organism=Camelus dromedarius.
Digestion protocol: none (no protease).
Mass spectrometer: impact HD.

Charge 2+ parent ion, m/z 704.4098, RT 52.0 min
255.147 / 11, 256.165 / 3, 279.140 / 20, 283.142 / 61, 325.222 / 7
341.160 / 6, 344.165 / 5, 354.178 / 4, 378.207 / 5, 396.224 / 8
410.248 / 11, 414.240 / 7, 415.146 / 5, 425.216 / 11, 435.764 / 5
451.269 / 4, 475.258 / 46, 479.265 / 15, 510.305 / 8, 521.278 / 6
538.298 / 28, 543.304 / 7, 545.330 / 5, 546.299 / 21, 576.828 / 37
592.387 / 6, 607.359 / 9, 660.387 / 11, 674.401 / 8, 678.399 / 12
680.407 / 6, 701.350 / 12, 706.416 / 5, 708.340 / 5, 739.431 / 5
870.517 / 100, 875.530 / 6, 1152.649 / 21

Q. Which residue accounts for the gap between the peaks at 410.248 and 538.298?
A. Measured gap 128.050 versus residue mass 128.059: a match to glutamine (Q).

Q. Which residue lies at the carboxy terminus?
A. Leucine or isoleucine (L/I).

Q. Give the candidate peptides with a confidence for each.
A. AALPGQPVKAPVM[+15.9949]L (very high, 99%)

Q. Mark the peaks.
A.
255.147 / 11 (none), 256.165 / 3 (b3), 279.140 / 20 (y2), 283.142 / 61 (int PGQ), 325.222 / 7 (int PVK)
341.160 / 6 (none), 344.165 / 5 (int PVM[+15.9949]), 354.178 / 4 (none), 378.207 / 5 (y3), 396.224 / 8 (int LPGQ)
410.248 / 11 (b5), 414.240 / 7 (none), 415.146 / 5 (none), 425.216 / 11 (none), 435.764 / 5 (y8(2+))
451.269 / 4 (none), 475.258 / 46 (y4), 479.265 / 15 (int PGQPV), 510.305 / 8 (a6), 521.278 / 6 (b6-NH3)
538.298 / 28 (b6), 543.304 / 7 (none), 545.330 / 5 (none), 546.299 / 21 (y5), 576.828 / 37 (y11(2+))
592.387 / 6 (int PVKAPV), 607.359 / 9 (int PGQPVK), 660.387 / 11 (y13-NH3(2+)), 674.401 / 8 (y6), 678.399 / 12 (none)
680.407 / 6 (none), 701.350 / 12 (none), 706.416 / 5 (none), 708.340 / 5 (none), 739.431 / 5 (none)
870.517 / 100 (y8), 875.530 / 6 (none), 1152.649 / 21 (y11)

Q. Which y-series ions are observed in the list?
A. y2, y3, y4, y5, y6, y8 and y11.